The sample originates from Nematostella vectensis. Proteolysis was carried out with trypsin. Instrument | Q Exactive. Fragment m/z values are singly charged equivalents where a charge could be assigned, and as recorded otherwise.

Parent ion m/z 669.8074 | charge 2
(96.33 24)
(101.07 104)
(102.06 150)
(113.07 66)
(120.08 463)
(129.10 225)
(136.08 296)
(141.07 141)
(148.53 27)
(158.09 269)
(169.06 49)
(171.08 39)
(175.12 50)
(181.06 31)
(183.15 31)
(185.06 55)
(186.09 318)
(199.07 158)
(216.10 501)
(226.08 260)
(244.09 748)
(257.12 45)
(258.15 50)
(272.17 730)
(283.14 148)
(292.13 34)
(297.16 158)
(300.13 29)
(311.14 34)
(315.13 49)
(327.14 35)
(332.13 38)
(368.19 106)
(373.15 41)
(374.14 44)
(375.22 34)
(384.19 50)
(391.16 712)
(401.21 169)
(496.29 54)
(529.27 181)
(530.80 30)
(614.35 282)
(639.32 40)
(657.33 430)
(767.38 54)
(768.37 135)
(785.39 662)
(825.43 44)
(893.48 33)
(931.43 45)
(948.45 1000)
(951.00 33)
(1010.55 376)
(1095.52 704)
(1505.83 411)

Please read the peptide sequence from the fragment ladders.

The neutral mass calculated from the precursor m/z 669.8074 and charge 2+ is 1337.600 Da.

From a start of water plus a proton (19.018), the y ions read from the C-terminal end:
y1 175.12: +156.10 = R
y2 272.17: +97.05 = P
y3 401.21: +129.04 = E
y4 529.27: +128.06 = Q
y5 657.33: +128.06 = Q
y6 785.39: +128.06 = Q
y7 948.45: +163.06 = Y
y8 1095.52: +147.07 = F
Gap from the last y ion to MH+: 243.09 = perhaps D + Q, or E + N, or G + W (order unknown)

With a proton (1.007) as the starting point, the b ladder from the N-terminus reads:
b2 244.09: +243.08 = perhaps D + Q, or E + N, or G + W (order unknown)
b3 391.16: +147.07 = F

These steps get as far as <243.08>FYQQQEPR, leaving the gaps open.

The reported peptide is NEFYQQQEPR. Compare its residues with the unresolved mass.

NE accounts for the 243.08 gap (calc. 243.086).
Total: 1337.600 Da calculated, 1337.600 Da from the precursor.

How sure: 0.99
Annotated peaks:
175.12 y1
272.17 y2
401.21 y3
529.27 y4
657.33 y5
785.39 y6
948.45 y7
1095.52 y8
244.09 b2
391.16 b3
158.09 y1-NH3
639.32 y5-H2O
767.38 y6-H2O
768.37 y6-NH3
931.43 y7-NH3
226.08 b2-H2O
373.15 b3-H2O
374.14 b3-NH3
216.10 a2
257.12 internal QQ
283.14 internal FY-CO
292.13 internal YQ
311.14 internal FY
101.07 immonium Q
102.06 immonium E
120.08 immonium F
136.08 immonium Y